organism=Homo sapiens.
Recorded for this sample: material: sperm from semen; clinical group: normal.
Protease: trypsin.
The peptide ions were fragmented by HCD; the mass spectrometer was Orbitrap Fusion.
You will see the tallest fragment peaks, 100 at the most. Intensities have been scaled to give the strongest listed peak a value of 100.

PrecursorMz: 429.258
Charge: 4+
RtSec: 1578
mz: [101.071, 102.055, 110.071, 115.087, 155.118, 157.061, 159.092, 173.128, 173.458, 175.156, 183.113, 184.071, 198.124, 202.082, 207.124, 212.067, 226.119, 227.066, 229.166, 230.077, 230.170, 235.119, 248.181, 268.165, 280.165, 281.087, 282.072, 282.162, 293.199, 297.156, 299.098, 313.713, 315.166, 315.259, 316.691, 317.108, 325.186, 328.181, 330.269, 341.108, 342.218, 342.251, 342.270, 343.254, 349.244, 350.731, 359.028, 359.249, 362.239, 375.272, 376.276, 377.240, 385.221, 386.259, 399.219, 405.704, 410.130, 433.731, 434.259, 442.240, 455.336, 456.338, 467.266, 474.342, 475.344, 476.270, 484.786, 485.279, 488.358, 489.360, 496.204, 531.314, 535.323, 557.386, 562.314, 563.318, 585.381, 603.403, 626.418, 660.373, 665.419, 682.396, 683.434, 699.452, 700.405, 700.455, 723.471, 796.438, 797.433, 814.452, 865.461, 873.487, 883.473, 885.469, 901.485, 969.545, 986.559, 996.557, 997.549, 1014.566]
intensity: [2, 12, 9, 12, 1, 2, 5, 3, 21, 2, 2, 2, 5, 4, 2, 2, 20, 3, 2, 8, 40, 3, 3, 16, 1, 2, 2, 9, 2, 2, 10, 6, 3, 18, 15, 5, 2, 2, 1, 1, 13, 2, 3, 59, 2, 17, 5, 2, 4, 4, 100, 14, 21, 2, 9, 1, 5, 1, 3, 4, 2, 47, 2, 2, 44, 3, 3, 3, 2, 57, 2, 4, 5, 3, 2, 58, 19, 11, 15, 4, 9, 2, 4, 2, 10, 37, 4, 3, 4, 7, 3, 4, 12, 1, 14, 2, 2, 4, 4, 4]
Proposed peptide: (tmt)-ILEDNSIPQVK(tmt) (almost certain)
Molecular formula: C71[13C]8H134N16[15N]2O23; Monoisotopic mass: 1713.0078 Da; Intensity explained: 58%; Species: Homo sapiens; Residues whose order the peaks leave open: none
Assigned peaks:
m/z 101.07: imm Q
m/z 102.06: imm E
m/z 184.07: internal-NS-18
m/z 198.12: internal-PQ-28
m/z 202.08: internal-NS
m/z 226.12: internal-PQ
m/z 230.08: internal-DN
m/z 230.17: intact tag
m/z 297.16: internal-NSI-18
m/z 299.10: internal-DNS-18
m/z 315.17: internal-NSI
m/z 315.26: a1
m/z 317.11: internal-DNS
m/z 325.19: internal-PQV
m/z 342.22: y4-17^2
m/z 343.25: b1
m/z 350.73: y4^2
m/z 359.25: y1-17
m/z 376.28: y1
m/z 456.34: b2
m/z 475.34: y2
m/z 557.39: a3
m/z 585.38: b3
m/z 603.40: y3
m/z 682.40: b4-18
m/z 683.43: y4-17
m/z 700.41: b4
m/z 700.46: y4
m/z 796.44: b5-18
m/z 814.45: b5
m/z 873.49: a6
m/z 883.47: b6-18
m/z 901.49: b6
m/z 996.56: b7-18
m/z 1014.57: b7